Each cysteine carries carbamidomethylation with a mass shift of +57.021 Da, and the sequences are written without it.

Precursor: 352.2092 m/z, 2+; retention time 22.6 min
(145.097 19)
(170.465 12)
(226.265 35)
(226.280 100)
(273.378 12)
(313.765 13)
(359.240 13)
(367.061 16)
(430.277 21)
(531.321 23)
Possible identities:
1) ATTAALR (firm, 99%)
Modifications: none
Elemental formula: C29H54N10O10
Theoretical neutral mass: 702.4024 Da
Neutral mass: 702.404 Da
Order taken from the database: A1-T2, A5-R7
Assignments: 145.097 (a2), 359.240 (y3), 430.277 (y4), 531.321 (y5)

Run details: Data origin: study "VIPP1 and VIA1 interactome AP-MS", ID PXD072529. The study covers Synechocystis sp. PCC 6803 and Chlamydomonas reinhardtii. Enzyme used for proteolysis: trypsin. Fragmentation method: HCD.